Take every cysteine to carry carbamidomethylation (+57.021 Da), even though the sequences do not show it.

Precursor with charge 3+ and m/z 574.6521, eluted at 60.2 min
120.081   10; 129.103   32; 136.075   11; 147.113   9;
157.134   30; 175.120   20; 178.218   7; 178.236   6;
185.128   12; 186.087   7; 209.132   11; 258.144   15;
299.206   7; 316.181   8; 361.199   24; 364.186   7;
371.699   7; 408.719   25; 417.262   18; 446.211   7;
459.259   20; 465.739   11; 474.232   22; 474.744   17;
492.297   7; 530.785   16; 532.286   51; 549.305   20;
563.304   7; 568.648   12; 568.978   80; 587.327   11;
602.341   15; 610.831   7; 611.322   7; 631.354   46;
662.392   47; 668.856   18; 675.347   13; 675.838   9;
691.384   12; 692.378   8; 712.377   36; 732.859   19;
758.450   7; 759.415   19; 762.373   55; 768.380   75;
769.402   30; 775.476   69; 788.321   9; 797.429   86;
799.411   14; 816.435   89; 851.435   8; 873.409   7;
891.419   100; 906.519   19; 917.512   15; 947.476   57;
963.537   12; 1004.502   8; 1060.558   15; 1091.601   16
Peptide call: KGISYLLMGQVDKNR
Confidence in the match: 0.99
Elemental formula: C75H128N22O22S
Matched intensity: 59%
Bonds covered: 12 of 14
Measured neutral mass: 1720.934 Da
Peak identities: y7 (816.44), y14++ (797.43), p-NH3+++ (568.98), b7 (775.48), y8 (947.48), y4 (532.29), b6 (662.39), y5 (631.35), y12++ (712.38), y7++ (408.72), b5 (549.31), y1 (175.12), y6 (759.42), b8 (906.52), y11++ (668.86), y3 (417.26), y9++ (530.79), b10 (1091.60), internal GIS (258.14), y9 (1060.56), y7-NH3 (799.41), b9 (963.54), p-H2O+++ (568.65), Y immonium (136.08), y10++ (587.33), y3++ (209.13), y5++ (316.18), internal GQ (186.09), y6-NH3++ (371.70), b3 (299.21), internal ISY (364.19), b7-NH3 (758.45)

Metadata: Proteins were digested with trypsin. Run on Orbitrap Fusion Lumos, fragmented with HCD.